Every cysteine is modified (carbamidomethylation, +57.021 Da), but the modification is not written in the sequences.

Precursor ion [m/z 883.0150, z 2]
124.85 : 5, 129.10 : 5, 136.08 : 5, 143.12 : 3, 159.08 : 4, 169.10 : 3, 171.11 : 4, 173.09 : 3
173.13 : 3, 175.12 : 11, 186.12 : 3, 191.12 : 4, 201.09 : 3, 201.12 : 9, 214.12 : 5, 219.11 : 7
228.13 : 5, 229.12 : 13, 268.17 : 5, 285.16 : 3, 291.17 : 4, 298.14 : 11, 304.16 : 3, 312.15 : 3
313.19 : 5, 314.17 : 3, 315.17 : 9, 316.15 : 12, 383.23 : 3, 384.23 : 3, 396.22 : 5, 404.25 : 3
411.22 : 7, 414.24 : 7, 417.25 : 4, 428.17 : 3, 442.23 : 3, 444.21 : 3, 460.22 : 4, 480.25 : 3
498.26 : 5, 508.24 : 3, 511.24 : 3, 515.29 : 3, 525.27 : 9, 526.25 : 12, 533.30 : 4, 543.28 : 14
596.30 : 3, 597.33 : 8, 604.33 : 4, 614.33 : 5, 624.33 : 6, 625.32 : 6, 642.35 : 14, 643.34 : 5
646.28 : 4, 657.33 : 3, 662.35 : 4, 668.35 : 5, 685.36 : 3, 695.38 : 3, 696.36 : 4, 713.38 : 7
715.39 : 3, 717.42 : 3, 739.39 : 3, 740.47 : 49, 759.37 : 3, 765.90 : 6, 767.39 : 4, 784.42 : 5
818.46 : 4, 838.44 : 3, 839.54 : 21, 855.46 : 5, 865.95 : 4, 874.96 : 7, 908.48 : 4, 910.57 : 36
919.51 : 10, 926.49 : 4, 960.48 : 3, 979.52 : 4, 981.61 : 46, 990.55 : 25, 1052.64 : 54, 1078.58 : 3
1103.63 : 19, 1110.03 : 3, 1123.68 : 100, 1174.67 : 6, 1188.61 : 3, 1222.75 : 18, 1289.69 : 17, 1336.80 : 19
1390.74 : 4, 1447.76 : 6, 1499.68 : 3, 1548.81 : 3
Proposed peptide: VESLNVAAAAVPLLLER [high, 99%]
Modifications: none | Theoretical neutral mass: 1764.0145 Da | Explained intensity: 67% | Cleavages seen: 13 of 16 | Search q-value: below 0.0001 | Residues whose order the peaks leave open: V1-E2, P12-L14
Identified fragments:
ion	m/z
y1	175.12
y2	304.16
y3	417.25
y6	740.47
y7	839.54
y8	910.57
y9	981.61
y10	1052.64
y11	1123.68
y12	1222.75
y13	1336.80
b2	229.12
b3	316.15
b5	543.28
b6	642.35
b7	713.38
b8	784.42
b9	855.46
b10	926.49
b3-18	298.14
b4-18	411.22
b5-18	525.27
b5-17	526.25
b6-18	624.33
b6-17	625.32
b7-18	695.38
b7-17	696.36
b8-17	767.39
b10-18	908.48
a2	201.12
a5	515.29
VA-28 internal	143.12
VA internal	171.11
NV-28 internal	186.12
NV internal	214.12
LN internal	228.13
AVP internal	268.17
NVA internal	285.16
VAAA internal	313.19
SLN internal	315.17
SLNV internal	414.24
ESLN internal	444.21

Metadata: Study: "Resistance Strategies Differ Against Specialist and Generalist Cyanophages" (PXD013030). Experimental condition: organism: Synechococcus; treatment: uninfected. The proteins had been digested by trypsin. The measurements used Q Exactive as the mass spectrometer and HCD for fragmentation.